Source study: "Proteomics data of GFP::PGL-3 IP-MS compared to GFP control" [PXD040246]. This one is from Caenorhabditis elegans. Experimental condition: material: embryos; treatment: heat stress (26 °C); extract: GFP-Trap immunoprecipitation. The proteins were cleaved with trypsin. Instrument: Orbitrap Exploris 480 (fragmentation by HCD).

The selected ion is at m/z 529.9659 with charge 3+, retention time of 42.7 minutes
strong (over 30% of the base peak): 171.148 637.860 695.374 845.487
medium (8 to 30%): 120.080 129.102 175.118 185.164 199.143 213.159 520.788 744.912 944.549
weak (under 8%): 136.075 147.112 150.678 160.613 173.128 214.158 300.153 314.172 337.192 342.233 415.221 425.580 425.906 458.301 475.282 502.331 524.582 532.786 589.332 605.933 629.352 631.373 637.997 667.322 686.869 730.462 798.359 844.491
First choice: VVDPIDRYTALAVR [high]
Modified residues: none
Monoisotopic mass: 1586.8780 Da
Precursor mass error: -1.4 ppm
Taxon: Caenorhabditis elegans
Measured neutral mass: 1586.876 Da
Ion assignments: 136.075 is Y immonium, 171.148 is a2, 175.118 is y1, 199.143 is b2, 314.172 is b3, 425.580 is y11(3+), 458.301 is y4, 475.282 is y8(2+), 532.786 is y9(2+), 589.332 is y10(2+), 629.352 is y11-17(2+), 637.860 is y11(2+), 686.869 is y12-17(2+), 695.374 is y12(2+), 744.912 is y13(2+)